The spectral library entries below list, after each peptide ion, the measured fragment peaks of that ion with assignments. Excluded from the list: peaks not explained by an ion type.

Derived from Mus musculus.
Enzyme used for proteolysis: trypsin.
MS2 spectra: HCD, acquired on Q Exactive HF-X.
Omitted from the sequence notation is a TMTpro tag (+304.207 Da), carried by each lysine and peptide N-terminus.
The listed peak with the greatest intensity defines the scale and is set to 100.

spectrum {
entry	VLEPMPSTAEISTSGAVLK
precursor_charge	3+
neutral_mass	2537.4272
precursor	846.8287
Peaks
x:173.093; intensity:4; ion:int TA | x:201.088; intensity:4; ion:int AE |
x:201.125; intensity:4; ion:int IS | x:216.099; intensity:4; ion:int SGA |
x:302.136; intensity:5; ion:int TAE | x:357.179; intensity:4; ion:int PSTA |
x:376.296; intensity:4; ion:a1 | x:404.290; intensity:15; ion:b1 |
x:451.328; intensity:47; ion:y1 | x:486.222; intensity:23; ion:int PSTAE |
x:517.376; intensity:10; ion:b2 | x:564.413; intensity:42; ion:y2 |
x:599.307; intensity:4; ion:int PSTAEI | x:646.419; intensity:44; ion:b3 |
x:663.482; intensity:16; ion:y3 | x:734.518; intensity:8; ion:y4 |
x:743.473; intensity:6; ion:b4 | x:791.540; intensity:12; ion:y5 |
x:874.513; intensity:100; ion:b5 | x:878.572; intensity:11; ion:y6 |
x:979.623; intensity:4; ion:y7 | x:1058.601; intensity:6; ion:b7 |
x:1066.656; intensity:9; ion:y8 | x:1359.732; intensity:11; ion:b10
}
Conf.: 0.99

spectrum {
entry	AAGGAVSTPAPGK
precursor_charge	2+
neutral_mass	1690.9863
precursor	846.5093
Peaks
x:169.098; intensity:2; ion:int PA | x:257.126; intensity:2; ion:int AGGA |
x:305.217; intensity:5; ion:tag ion | x:348.259; intensity:5; ion:a1 |
x:376.256; intensity:18; ion:b1 | x:419.299; intensity:2; ion:a2 |
x:447.294; intensity:12; ion:b2 | x:451.324; intensity:12; ion:y1 |
x:504.315; intensity:7; ion:b3 | x:508.347; intensity:3; ion:y2 |
x:561.338; intensity:10; ion:b4 | x:604.382; intensity:6; ion:a5 |
x:605.400; intensity:100; ion:y3 | x:632.375; intensity:33; ion:b5 |
x:676.437; intensity:7; ion:y4 | x:703.449; intensity:5; ion:a6 |
x:731.444; intensity:31; ion:b6 | x:773.491; intensity:55; ion:y5 |
x:790.482; intensity:2; ion:a7 | x:800.471; intensity:5; ion:b7-18 |
x:818.476; intensity:21; ion:b7 | x:837.501; intensity:2; ion:precursor-18^2 |
x:874.539; intensity:9; ion:y6 | x:891.529; intensity:5; ion:a8 |
x:901.514; intensity:22; ion:b8-18 | x:919.524; intensity:21; ion:b8 |
x:961.572; intensity:13; ion:y7 | x:998.566; intensity:2; ion:b9-18 |
x:1059.621; intensity:4; ion:a10 | x:1060.641; intensity:4; ion:y8 |
x:1087.615; intensity:17; ion:b10 | x:1131.679; intensity:2; ion:y9 |
x:1188.702; intensity:2; ion:y10 | x:1245.722; intensity:3; ion:y11 |
x:1316.761; intensity:4; ion:y12
}
Conf.: 0.99

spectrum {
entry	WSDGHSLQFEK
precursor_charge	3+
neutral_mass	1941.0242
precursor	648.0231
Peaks
x:110.072; intensity:100; ion:imm H | x:120.082; intensity:21; ion:imm F |
x:167.094; intensity:6; ion:int GH-28 | x:195.089; intensity:6; ion:int GH |
x:444.224; intensity:32; ion:b5^2 | x:451.326; intensity:28; ion:y1 |
x:478.735; intensity:45; ion:b6-18^2 | x:487.740; intensity:35; ion:b6^2 |
x:491.301; intensity:8; ion:b1 | x:535.280; intensity:7; ion:b7-18^2 |
x:580.368; intensity:20; ion:y2 | x:693.359; intensity:21; ion:b3 |
x:727.438; intensity:25; ion:y3 | x:750.382; intensity:49; ion:b4 |
x:838.473; intensity:9; ion:y4-17 | x:855.496; intensity:9; ion:y4 |
x:859.444; intensity:6; ion:a5 | x:887.439; intensity:6; ion:b5
}
Conf.: 0.99

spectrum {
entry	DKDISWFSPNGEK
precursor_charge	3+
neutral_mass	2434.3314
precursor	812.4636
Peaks
x:120.082; intensity:32; ion:imm F | x:159.093; intensity:10; ion:imm W |
x:212.104; intensity:12; ion:int PN | x:420.250; intensity:26; ion:b1 |
x:424.749; intensity:18; ion:y5^2 | x:451.328; intensity:75; ion:y1 |
x:484.298; intensity:69; ion:b3^2 | x:540.840; intensity:21; ion:b4^2 |
x:575.350; intensity:14; ion:b5-18^2 | x:580.371; intensity:14; ion:y2 |
x:584.356; intensity:48; ion:b5^2 | x:637.393; intensity:47; ion:y3 |
x:668.388; intensity:15; ion:b6-18^2 | x:677.396; intensity:31; ion:b6^2 |
x:734.411; intensity:9; ion:y4-17 | x:750.931; intensity:25; ion:b7^2 |
x:751.436; intensity:40; ion:y4 | x:785.442; intensity:13; ion:b8-18^2 |
x:794.447; intensity:19; ion:b8^2 | x:831.463; intensity:7; ion:y5-17 |
x:848.490; intensity:100; ion:y5 | x:935.523; intensity:50; ion:y6 |
x:967.587; intensity:24; ion:b3 | x:1080.672; intensity:9; ion:b4 |
x:1082.592; intensity:18; ion:y7 | x:1167.712; intensity:9; ion:b5 |
x:1268.672; intensity:7; ion:y8 | x:1355.710; intensity:8; ion:y9
}
Conf.: 0.99

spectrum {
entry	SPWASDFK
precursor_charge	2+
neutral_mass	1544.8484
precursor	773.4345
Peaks
x:120.081; intensity:16; ion:imm F | x:159.092; intensity:17; ion:imm W |
x:305.215; intensity:49; ion:tag ion | x:355.177; intensity:8; ion:int PWA |
x:364.252; intensity:28; ion:a1 | x:392.247; intensity:100; ion:b1 |
x:451.321; intensity:58; ion:y1 | x:557.237; intensity:7; ion:int PWASD |
x:598.390; intensity:45; ion:y2 | x:647.385; intensity:11; ion:a3 |
x:675.379; intensity:16; ion:b3 | x:713.416; intensity:10; ion:y3 |
x:746.415; intensity:12; ion:b4 | x:800.449; intensity:24; ion:y4 |
x:871.487; intensity:18; ion:y5 | x:948.477; intensity:15; ion:b6 |
x:1154.619; intensity:17; ion:y7
}
Conf.: 0.99